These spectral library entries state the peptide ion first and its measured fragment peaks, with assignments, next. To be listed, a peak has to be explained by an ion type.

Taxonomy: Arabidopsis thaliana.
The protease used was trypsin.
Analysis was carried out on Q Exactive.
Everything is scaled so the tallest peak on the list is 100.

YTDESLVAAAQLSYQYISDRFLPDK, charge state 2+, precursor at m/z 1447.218
productMz:509.192; h:1.7; id:b4
productMz:578.204; h:1.5; id:b5-18
productMz:596.220; h:1.9; id:b5
productMz:681.310; h:1.8; id:a6
productMz:691.295; h:2.9; id:b6-18
productMz:709.306; h:3.3; id:b6
productMz:775.447; h:5.8; id:y6
productMz:790.360; h:2.3; id:b7-18
productMz:808.376; h:2.6; id:b7
productMz:861.399; h:1.9; id:b8-18
productMz:879.410; h:2.5; id:b8
productMz:950.446; h:3.2; id:b9
productMz:977.506; h:7.9; id:y8
productMz:1021.485; h:2.8; id:b10
productMz:1043.533; h:3.2; id:y18^2
productMz:1090.591; h:4.7; id:y9
productMz:1093.065; h:2.8; id:y19^2
productMz:1193.123; h:2.2; id:y21^2
productMz:1253.653; h:7.8; id:y10
productMz:1257.644; h:2.9; id:y22^2
productMz:1262.638; h:2.1; id:b12
productMz:1315.155; h:2.4; id:y23^2
productMz:1364.685; h:2.2; id:y11-17
productMz:1381.714; h:7.0; id:y11
productMz:1438.211; h:8.4; id:parent-18^2
productMz:1544.776; h:11.7; id:y12
productMz:1613.799; h:3.9; id:y13-18
productMz:1631.808; h:35.6; id:y13
productMz:1726.863; h:11.4; id:y14-18
productMz:1744.890; h:28.8; id:y14
productMz:1854.930; h:9.2; id:y15-18
productMz:1872.948; h:34.0; id:y15
productMz:1925.970; h:6.1; id:y16-18
productMz:1943.985; h:62.0; id:y16
productMz:1997.019; h:6.9; id:y17-18
productMz:2015.020; h:67.2; id:y17
productMz:2068.037; h:10.2; id:y18-18
productMz:2086.057; h:100.0; id:y18
productMz:2168.104; h:3.2; id:y19-17
productMz:2185.127; h:36.0; id:y19
productMz:2298.206; h:6.5; id:y20
productMz:2385.243; h:5.9; id:y21
productMz:2422.142; h:5.1; id:b21
productMz:2507.242; h:11.8; id:a22
productMz:2535.226; h:32.2; id:b22
Est. probability: 99%